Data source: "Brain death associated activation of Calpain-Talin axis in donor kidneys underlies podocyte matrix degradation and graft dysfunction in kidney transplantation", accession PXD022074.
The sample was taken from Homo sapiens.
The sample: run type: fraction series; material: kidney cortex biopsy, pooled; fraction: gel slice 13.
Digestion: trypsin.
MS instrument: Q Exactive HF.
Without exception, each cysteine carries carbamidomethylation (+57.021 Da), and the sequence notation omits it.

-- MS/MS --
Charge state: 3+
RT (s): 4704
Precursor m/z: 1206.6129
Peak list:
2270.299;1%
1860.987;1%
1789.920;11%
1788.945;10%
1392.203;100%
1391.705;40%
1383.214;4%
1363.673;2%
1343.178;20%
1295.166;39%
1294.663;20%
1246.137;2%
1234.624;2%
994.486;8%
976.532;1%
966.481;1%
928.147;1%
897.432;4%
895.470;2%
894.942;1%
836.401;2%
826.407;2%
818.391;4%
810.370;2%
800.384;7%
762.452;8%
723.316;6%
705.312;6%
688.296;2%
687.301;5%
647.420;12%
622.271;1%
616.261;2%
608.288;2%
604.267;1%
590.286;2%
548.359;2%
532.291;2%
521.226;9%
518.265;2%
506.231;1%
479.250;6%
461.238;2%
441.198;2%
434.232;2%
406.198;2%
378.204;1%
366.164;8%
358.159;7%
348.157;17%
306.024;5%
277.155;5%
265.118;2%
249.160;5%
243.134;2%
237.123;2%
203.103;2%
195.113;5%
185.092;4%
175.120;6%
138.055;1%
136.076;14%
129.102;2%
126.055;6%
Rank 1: TTYLEDLPPPPEYELAPSKLEEEVDDVFLIR
Match confidence: secure, 99%
Modifications: none | Theoretical neutral mass: 3616.8076 Da | Intensity explained: 83% | Bonds covered: 17 of 30 | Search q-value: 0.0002 | Measured neutral mass: 3616.817 Da | Order not shown by the fragments: P11-A16, P17-L20, V24-D25, F28-I30
Peak identities: 136.076 [Imm-Y] | 175.120 [y1] | 185.092 [b2-H2O] | 195.113 [internal PP] | 203.103 [b2] | 237.123 [internal TY-CO] | 243.134 [internal LE] | 249.160 [internal YL-CO] | 265.118 [internal TY] | 277.155 [internal YL] | 348.157 [b3-H2O] | 358.159 [internal LED] | 366.164 [b3] | 378.204 [internal TYL] | 406.198 [internal YLE] | 461.238 [b4-H2O] | 479.250 [b4] | 521.226 [internal YLED] | 548.359 [y4] | 590.286 [b5-H2O] | 608.288 [b5] | 616.261 [internal PPEYE] | 647.420 [y5] | 705.312 [b6-H2O] | 723.316 [b6] | 762.452 [y6] | 818.391 [b7-H2O] | 836.401 [b7] | 976.532 [y8] | 1234.624 [y10] | 1246.137 [y21++] | 1294.663 [y22++] | 1295.166 [y22++ 13C] | 1343.178 [y23++] | 1363.673 [y11] | 1383.214 [y24-NH3++] | 1391.705 [y24++] | 1392.203 [y24++ 13C] | 1788.945 [y15]